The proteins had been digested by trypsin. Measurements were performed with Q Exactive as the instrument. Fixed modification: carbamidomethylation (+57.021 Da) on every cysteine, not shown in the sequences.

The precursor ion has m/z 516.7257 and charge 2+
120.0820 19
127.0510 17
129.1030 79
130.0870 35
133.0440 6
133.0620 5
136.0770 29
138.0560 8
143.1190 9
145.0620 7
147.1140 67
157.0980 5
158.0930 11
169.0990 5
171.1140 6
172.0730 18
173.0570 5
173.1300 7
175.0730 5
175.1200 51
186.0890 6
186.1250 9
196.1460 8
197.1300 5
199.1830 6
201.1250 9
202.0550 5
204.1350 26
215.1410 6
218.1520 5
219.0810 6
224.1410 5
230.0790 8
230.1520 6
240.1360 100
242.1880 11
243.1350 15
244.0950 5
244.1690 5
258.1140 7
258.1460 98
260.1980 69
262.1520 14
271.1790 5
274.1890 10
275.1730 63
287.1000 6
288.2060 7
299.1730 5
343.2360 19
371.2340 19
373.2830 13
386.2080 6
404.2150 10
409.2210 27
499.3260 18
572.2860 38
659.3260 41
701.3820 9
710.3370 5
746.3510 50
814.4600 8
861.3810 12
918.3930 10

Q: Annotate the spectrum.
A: [(175.1200, "y1 +R"), (262.1520, "y2 +S"), (409.2210, "y3 +F"), (572.2860, "y4 +Y"), (659.3260, "y5 +S"), (746.3510, "y6 +S"), (861.3810, "y7 +D"), (918.3930, "y8 +G"), (172.0730, "b3 +GGG"), (287.1000, "b4 +D"), (158.0930, "y1-NH3"), (230.0790, "internal-GGD"), (120.0820, "Imm-F"), (136.0770, "Imm-Y")]

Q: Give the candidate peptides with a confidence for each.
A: GGGDSSYFSR
Certainty: high

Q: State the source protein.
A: beta-galactosidase (AT9943_LOCUS13609, A0A7G2EWN3), residues 888 to 897; the same sequence is also encoded elsewhere (other genes: 3).

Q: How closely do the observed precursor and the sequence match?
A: We calculate m/z 516.7227, so the error is +5.8 ppm.

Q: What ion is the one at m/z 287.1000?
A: The ion at m/z 287.1000 is b4, corresponding to the first 4 residues (GGGD), charge 1+.

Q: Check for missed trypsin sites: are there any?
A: Zero.